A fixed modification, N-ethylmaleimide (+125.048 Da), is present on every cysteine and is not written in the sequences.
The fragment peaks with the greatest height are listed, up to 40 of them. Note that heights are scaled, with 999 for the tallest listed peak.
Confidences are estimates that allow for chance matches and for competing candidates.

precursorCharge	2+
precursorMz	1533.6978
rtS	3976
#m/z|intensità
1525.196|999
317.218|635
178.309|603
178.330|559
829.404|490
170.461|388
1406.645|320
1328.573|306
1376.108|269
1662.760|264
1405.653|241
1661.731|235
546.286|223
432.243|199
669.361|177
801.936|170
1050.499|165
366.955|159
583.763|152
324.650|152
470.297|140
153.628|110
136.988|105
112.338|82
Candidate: LAAGVAADVGHCNTPSTCVGYGPENDGLK
Confidence: low
Neutral mass: 3065.381 Da
Fragment assignments: 317.22 y3, 432.24 y4, 546.29 y5, 829.40 y8, 1661.73 y15, 669.36 b8, 1405.65 b14, 1525.20 prec-NH3++, 1406.65 b14 isotope

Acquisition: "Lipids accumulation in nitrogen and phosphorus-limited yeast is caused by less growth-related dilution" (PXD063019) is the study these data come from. Species in the dataset: Yarrowia lipolytica and Rhodotorula toruloides. Recorded for this sample: strain: IFO0880; material: cells; method: label-free data-dependent acquisition, Orbitrap Fusion Lumos. Peptides were produced with trypsin as the protease. Fragmentation | HCD.